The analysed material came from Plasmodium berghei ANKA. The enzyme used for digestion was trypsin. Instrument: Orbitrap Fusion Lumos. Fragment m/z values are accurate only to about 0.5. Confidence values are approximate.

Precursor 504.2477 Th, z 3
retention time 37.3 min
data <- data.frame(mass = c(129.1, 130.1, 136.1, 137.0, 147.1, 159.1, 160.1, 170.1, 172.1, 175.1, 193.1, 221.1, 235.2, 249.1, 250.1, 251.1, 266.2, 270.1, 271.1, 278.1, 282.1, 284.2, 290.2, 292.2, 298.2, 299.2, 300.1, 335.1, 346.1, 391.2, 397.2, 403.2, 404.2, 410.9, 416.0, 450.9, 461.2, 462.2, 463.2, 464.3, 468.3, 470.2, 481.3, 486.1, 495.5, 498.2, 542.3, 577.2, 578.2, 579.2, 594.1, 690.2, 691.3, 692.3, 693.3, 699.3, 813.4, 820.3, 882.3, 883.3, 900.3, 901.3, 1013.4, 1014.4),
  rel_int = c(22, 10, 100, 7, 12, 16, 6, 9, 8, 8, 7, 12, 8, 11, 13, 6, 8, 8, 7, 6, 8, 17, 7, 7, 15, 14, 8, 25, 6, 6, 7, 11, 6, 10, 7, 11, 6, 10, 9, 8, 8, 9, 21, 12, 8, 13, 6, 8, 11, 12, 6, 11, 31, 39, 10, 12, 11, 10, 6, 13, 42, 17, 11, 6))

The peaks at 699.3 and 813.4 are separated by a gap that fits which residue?
For a gap of 114.1, the match is asparagine (N), with residue mass 114.0.

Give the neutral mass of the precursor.
The neutral mass is 1509.721 Da, from (m/z − 1.00728) × 3.

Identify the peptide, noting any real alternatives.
{"YGNYISNSNTLHK": "99%"}

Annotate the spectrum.
y1-H2O = 129.1 | Imm-Y = 136.1 | y1 = 147.1 | a2 = 193.1 | b2 = 221.1 | y2-H2O = 266.2 | y2 = 284.2 | b3 = 335.1 | y3 = 397.2 | y8^2 = 450.9 | a4 = 470.2 | y4-NH3 or b4-NH3 = 481.3 | b4 or y4 = 498.2 | y6 = 699.3 | y7 = 813.4 | y8 = 900.3 | y8 M+1 = 901.3 | b9 or y9 = 1013.4

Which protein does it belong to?
guanylate cyclase (PBANKA_0910300, A0A509ALT1), residues 2311 to 2323.

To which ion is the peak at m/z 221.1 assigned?
m/z 221.1 is b2: the first 2 residues (YG), charge 1+.

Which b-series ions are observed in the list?
b2 and b3.